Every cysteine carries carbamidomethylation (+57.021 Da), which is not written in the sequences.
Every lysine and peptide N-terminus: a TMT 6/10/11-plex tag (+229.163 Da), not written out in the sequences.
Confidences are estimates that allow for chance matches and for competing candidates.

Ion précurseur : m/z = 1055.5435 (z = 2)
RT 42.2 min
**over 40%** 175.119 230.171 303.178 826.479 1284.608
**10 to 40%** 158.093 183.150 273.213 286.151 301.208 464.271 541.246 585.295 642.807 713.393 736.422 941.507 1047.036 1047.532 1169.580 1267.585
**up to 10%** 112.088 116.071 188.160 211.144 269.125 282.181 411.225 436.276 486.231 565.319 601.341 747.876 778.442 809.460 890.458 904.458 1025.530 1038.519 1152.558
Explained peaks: 175.119 = y1, 303.178 = y2, 713.393 = y6, 826.479 = y7, 941.507 = y8, 301.208 = b1, 464.271 = b2, 565.319 = b3, 778.442 = b5, 1169.580 = b8, 585.295 = b8(2+), 1284.608 = b9, 642.807 = b9(2+), 747.876 = b11(2+), 904.458 = b14(2+), 158.093 = y1-NH3, 286.151 = y2-NH3, 486.231 = y4-NH3, 809.460 = y7-NH3, 1038.519 = y9-H2O, 890.458 = b6-NH3, 1152.558 = b8-NH3, 1267.585 = b9-NH3, 273.213 = a1, 436.276 = a2, 1047.036 = precursor-NH3(2+), 183.150 = int LP-CO, 211.144 = int LP, 282.181 = int PLA, 411.225 = int PLAE, 112.088 = R-NH3 immonium, 230.171 = tag ion, 1047.532 = precursor-NH3(2+)+i
Candidate: AYTGREFDDLPLAEQR (almost certain, 99%)
Share of listed intensity explained: 92%
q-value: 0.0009
Neutral mass: 2109.072 Da
Order taken from the database: G4-R5, E6-D8, L12-E14

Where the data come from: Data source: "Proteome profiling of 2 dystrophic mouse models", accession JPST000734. Organism(s): Mus musculus. Cleaved with trypsin. Fragmentation by HCD; spectra measured on Q Exactive.